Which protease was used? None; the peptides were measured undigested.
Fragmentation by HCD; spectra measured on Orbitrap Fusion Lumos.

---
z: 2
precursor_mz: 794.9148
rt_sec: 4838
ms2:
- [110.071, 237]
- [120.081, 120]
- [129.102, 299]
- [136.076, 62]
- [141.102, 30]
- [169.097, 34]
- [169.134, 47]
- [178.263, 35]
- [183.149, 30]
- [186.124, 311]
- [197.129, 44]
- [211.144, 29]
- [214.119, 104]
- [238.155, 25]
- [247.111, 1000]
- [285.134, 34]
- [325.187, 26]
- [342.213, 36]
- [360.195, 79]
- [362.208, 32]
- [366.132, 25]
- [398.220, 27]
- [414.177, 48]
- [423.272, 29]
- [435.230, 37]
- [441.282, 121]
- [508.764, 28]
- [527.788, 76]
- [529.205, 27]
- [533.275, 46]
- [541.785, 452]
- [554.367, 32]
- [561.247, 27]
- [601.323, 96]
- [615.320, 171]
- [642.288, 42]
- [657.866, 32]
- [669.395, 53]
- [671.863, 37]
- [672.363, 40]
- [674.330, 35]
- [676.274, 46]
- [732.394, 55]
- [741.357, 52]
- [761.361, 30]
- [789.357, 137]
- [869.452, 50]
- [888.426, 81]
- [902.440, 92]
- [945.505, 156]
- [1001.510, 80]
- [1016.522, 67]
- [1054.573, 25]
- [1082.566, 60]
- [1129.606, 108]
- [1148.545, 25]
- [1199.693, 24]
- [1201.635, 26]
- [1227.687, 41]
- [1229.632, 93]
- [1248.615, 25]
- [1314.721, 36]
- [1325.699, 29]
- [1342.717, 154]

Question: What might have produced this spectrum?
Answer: NVKVLDFEHFLPM (almost certain, 99%)

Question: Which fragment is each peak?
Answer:
110.071 → immonium H
120.081 → immonium F
183.149 → internal-LP-CO
186.124 → a2
211.144 → internal-LP
214.119 → b2
247.111 → y2
285.134 → internal-HF
325.187 → b3-NH3
342.213 → b3
360.195 → y3
398.220 → internal-HFL
414.177 → internal-FEH
423.272 → b4-H2O
441.282 → b4
529.205 → internal-DFEH
533.275 → b9-NH3++
541.785 → b9++
554.367 → b5
561.247 → internal-FEHF
615.320 → b10++
669.395 → b6
671.863 → b11++
672.363 → b11++ iso1
945.505 → b8
1054.573 → a9
1082.566 → b9
1148.545 → y9
1201.635 → a10
1229.632 → b10
1314.721 → a11
1325.699 → b11-NH3
1342.717 → b11